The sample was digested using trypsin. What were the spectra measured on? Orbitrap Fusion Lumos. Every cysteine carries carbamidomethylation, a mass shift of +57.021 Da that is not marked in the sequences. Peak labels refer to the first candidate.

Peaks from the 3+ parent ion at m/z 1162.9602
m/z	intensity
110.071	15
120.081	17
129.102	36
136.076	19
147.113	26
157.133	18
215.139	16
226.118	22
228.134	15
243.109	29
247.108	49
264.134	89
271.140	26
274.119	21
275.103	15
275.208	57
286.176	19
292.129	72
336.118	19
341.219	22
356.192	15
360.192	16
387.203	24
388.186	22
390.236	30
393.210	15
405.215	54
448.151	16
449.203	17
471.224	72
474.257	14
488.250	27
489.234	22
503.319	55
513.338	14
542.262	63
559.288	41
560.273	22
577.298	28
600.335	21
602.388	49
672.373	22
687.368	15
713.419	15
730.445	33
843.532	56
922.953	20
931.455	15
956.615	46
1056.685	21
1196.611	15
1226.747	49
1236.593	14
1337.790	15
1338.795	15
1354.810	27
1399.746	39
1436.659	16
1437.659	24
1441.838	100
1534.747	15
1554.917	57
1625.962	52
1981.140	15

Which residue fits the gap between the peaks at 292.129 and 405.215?
Between the peaks lies a gap of 113.086, matching leucine or isoleucine (L/I), for which the residue mass is 113.084.

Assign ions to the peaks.
147.113 y1 +K
275.208 y2 +K
390.236 y3 +D
503.319 y4 +L
602.388 y5 +V
730.445 y6 +Q
843.532 y7 +L
956.615 y8 +I
1226.747 y11 +GNV
1354.810 y12 +Q
1441.838 y13 +S
1554.917 y14 +L
1625.962 y15 +A
1981.140 y18 +QNL
292.129 b2 +QY
405.215 b3 +I
577.298 b5 +TA
1236.593 b11
129.102 y1-H2O
713.419 y6-NH3
1337.790 y12-NH3
274.119 b2-H2O
275.103 b2-NH3
387.203 b3-H2O
388.186 b3-NH3
488.250 b4-H2O
489.234 b4-NH3
559.288 b5-H2O
560.273 b5-NH3
672.373 b6-H2O
264.134 a2
215.139 internal IT
228.134 internal VQ
243.109 internal QN
271.140 internal VNG
286.176 internal ITA
341.219 internal LQV
356.192 internal QNL
448.151 internal M(ox)NGE
136.076 imm Y
1338.795 y12-NH3 M+1

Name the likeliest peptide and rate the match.
1) QYITAIM(ox)NGEVNGVQNLALSQGNVILQVLDKK: almost certain, 99%

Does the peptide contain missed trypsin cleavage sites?
Number missed: 1, directly after K31.

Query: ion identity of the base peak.
What appears at m/z 1441.838 is y13, namely the last 13 residues (SQGNVILQVLDKK), charge 1+.

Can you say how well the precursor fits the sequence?
The mass error is +1.0 ppm, as the calculated m/z is 1162.9590.

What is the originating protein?
Peptidylprolyl isomerase (CUC04_10135, A0A2G9ID54), residues 426 to 457 (other genes whose proteins hold it: 10).